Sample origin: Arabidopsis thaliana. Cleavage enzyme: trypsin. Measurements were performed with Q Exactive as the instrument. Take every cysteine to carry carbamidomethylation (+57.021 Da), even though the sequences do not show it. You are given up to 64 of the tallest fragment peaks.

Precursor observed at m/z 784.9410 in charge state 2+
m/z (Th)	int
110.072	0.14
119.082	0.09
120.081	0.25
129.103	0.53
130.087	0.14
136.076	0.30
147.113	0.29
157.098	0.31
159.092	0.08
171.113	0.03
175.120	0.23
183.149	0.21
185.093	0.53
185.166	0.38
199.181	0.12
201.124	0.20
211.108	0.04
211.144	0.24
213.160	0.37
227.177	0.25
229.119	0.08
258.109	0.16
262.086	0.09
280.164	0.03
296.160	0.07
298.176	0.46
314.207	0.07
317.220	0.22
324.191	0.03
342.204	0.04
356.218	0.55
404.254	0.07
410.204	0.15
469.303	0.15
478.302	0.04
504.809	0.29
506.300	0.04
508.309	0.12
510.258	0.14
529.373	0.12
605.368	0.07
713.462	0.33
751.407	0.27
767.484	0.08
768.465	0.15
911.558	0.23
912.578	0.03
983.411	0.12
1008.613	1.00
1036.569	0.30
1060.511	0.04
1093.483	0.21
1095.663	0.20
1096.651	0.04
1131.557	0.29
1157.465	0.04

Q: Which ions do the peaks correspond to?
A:
m/z 147.113: y1
m/z 317.220: y3
m/z 404.254: y4
m/z 713.462: y7
m/z 911.558: y9
m/z 1008.613: y10
m/z 504.809: y10++
m/z 213.160: b2
m/z 314.207: b3
m/z 129.103: y1-H2O
m/z 130.087: y1-NH3
m/z 201.124: y2-NH3
m/z 185.166: a2
m/z 296.160: int. PPT
m/z 506.300: int. PPTPI
m/z 605.368: int. PPTPIV

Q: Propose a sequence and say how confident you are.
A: LVTCSPPTPIVSVAK
Confidence in the match: 0.99

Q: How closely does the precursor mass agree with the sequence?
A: The mass error is +2.0 ppm, as the calculated m/z is 784.9395.

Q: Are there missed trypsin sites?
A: No missed cleavages.